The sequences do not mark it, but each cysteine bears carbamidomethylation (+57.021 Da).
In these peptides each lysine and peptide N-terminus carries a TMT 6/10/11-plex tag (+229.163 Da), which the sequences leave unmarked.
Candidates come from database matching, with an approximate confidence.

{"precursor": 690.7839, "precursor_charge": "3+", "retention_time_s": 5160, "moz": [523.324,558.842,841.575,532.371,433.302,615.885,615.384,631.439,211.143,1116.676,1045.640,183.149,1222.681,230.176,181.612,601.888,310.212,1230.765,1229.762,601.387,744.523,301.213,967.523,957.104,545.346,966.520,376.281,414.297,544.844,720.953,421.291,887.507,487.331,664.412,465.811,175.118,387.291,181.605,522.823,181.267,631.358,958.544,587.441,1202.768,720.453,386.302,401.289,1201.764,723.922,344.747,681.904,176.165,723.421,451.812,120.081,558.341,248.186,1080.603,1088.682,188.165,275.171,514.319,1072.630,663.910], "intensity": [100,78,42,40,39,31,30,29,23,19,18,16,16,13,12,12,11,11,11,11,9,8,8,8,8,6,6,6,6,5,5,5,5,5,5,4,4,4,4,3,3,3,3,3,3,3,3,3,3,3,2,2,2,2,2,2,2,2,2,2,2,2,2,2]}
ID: KTLEDAIPLVVGK 0.99
Calculated monoisotopic mass: 2069.3069 Da
Precursor error: +11.1 ppm
Matched intensity: 67%
Source protein: Glucarate dehydratase (gudD, P0AES3)
Protein positions: 63-75
Organism: Escherichia coli
Observed mass: 2069.330 Da
Fragment annotation: 376.28 (y1) | 433.30 (y2) | 532.37 (y3) | 631.44 (y4) | 744.52 (y5) | 841.58 (y6) | 421.29 (y6 2+) | 587.44 (b1) | 344.75 (b2 2+) | 401.29 (b3 2+) | 465.81 (b4 2+) | 1045.64 (b5) | 523.32 (b5 2+) | 1116.68 (b6) | 558.84 (b6 2+) | 1229.76 (b7) | 615.38 (b7 2+) | 663.91 (b8 2+) | 720.45 (b9 2+) | 514.32 (b5-H2O 2+) | 1088.68 (a6) | 1201.76 (a7) | 615.89 (b7 2+ iso1) | 1202.77 (a7 iso1) | 1230.77 (b7 iso1)

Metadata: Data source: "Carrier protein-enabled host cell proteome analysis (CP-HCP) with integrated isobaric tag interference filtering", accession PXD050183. The sample was obtained from Escherichia coli. Sample details: strain: DH5-alpha; material: cell lysate digest; medium: LB broth. Protein digestion was performed with trypsin. How were the spectra acquired? On Orbitrap Fusion, using HCD.